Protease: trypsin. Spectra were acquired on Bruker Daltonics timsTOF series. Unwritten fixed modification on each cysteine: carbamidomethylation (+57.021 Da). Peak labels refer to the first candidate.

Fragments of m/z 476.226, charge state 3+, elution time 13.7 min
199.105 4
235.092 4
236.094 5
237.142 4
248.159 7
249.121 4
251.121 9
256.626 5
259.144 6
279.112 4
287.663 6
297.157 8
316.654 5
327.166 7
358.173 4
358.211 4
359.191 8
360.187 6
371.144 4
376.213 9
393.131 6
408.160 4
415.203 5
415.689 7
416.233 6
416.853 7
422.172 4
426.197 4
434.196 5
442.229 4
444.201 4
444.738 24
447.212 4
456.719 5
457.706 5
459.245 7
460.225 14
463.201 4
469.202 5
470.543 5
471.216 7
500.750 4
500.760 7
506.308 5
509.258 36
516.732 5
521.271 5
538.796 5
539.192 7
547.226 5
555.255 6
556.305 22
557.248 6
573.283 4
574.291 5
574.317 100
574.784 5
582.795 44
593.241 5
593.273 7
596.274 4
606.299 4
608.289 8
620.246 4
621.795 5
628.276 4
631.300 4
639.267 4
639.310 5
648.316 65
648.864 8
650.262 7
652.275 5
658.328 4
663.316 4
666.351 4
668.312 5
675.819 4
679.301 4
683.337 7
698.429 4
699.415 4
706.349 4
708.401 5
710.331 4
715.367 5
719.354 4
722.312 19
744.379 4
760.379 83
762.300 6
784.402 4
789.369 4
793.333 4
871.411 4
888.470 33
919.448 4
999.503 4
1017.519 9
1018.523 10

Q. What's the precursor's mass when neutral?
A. With 1.00728 as the proton mass, (m/z − 1.00728) × 3 = 1425.656 Da.

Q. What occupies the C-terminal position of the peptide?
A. K, lysine.

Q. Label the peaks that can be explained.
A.
248.159 y2
376.213 y3
574.317 y5
287.663 y5++
760.379 y7
888.470 y8
444.738 y8++
1017.519 y9
509.258 y9++
582.795 y10++
648.316 y11++
539.192 b4
358.211 y3-H2O
359.191 y3-NH3
459.245 y4-H2O
556.305 y5-H2O
999.503 y9-H2O
500.750 y9-NH3++
574.291 y10-NH3++
639.310 y11-H2O++
650.262 b5-NH3
235.092 a2
470.543 parent-NH3+++
199.105 internal-PT
327.166 internal-PTQ
1018.523 y9 iso1

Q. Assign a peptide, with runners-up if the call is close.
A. MMFEKGEPTQTK
Reliability: 99%
Also possible: none in contention

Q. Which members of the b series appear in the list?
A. b4.